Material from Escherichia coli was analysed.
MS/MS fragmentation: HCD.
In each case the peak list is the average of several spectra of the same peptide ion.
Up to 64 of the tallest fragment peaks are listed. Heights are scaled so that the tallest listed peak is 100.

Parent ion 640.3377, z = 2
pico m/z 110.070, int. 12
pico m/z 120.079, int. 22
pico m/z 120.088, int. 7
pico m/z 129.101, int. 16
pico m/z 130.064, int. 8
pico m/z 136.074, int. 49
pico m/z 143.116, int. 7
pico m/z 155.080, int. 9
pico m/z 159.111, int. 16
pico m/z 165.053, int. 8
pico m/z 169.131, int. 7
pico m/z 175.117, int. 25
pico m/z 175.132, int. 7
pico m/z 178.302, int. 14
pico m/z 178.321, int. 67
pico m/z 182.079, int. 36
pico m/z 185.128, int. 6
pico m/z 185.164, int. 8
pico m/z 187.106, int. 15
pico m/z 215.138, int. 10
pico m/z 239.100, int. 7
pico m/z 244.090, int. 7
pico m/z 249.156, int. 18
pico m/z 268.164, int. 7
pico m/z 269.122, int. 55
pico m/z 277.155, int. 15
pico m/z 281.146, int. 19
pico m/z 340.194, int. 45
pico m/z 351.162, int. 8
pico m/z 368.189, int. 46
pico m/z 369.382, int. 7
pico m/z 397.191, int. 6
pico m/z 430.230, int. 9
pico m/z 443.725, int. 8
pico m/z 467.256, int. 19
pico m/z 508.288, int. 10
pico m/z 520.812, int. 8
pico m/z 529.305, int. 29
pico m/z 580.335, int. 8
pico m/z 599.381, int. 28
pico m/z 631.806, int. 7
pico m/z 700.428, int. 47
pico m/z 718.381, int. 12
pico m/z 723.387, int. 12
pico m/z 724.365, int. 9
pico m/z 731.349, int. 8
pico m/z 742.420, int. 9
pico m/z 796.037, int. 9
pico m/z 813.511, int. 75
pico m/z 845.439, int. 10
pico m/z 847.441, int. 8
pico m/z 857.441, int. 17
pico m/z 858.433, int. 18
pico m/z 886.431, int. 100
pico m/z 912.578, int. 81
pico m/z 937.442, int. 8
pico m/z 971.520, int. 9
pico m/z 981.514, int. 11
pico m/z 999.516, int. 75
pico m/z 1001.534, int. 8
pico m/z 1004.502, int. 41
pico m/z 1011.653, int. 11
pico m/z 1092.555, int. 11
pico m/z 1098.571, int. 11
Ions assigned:
- 110.07: imm(H)
- 129.10: a2
- 136.07: imm(Y)
- 182.08: y1
- 281.15: y2
- 443.73: b9++
- 508.29: b5
- 631.81: precursor-NH3++
- 723.39: b8
- 858.43: a9
- 886.43: b9
- 971.52: a10
- 981.51: b10-H2O
- 999.52: b10
- 1098.57: b11
Assignment: GVLHTTGGYLVY (very likely, 90%)
Modified residues: none; Intensity explained: 30%; Protein: Acetyl-coenzyme A synthetase (acs, P27550); Protein positions: 273-284; Taxon: Escherichia coli